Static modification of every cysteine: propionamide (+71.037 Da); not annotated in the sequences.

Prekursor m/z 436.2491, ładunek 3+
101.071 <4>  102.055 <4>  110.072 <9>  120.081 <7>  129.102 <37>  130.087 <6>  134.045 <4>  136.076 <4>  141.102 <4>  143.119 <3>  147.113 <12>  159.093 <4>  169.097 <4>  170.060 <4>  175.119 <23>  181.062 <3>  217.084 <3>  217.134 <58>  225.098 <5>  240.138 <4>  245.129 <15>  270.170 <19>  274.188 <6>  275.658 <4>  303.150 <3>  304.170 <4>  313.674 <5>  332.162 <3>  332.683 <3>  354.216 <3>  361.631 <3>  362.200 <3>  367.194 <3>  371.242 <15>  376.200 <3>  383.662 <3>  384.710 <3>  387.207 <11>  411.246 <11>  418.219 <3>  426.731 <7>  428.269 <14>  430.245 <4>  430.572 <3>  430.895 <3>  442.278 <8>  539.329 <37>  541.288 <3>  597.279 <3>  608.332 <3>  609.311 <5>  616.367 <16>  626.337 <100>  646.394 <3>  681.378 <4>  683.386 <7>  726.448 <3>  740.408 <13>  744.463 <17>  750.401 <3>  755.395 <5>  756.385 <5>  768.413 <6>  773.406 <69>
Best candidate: RKPNAGGSPAPVR
Match confidence: very strong, 99%
Modified residues: none
Explained intensity: 26%
Cleavages seen: 8 of 12
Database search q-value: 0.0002
Source protein: MAP7 domain-containing protein 1 (MAP7D1, Q3KQU3)
Protein positions: 392-404
Organism: Homo sapiens
Precursor neutral mass: 1305.725 Da
Fragment annotation:
175.119,y_1
240.138,b_4-NH3(2+)
270.170,y_5(2+)
274.188,y_2
275.658,b_5-NH3(2+)
304.170,b_6-NH3(2+)
332.683,b_7-NH3(2+)
354.216,y_3-NH3
371.242,y_3
376.200,b_8-NH3(2+)
384.710,b_8(2+)
430.245,precursor-H2O(3+)
430.572,precursor-NH3(3+)
442.278,y_4
539.329,y_5
681.378,b_7
683.386,y_7
740.408,y_8
750.401,b_8-H2O
768.413,b_8

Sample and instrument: Sample organism: Homo sapiens. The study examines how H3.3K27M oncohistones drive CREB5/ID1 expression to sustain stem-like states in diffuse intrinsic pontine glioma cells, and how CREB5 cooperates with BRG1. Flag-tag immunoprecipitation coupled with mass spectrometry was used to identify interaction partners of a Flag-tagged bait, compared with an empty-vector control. Sample conditions: material: anti-Flag immunoprecipitate from whole-cell lysate; extract: Flag affinity pull-down, SDS-PAGE gel bands. Proteins were digested with trypsin. The instrument was Q Exactive HF, and the fragmentation method was HCD.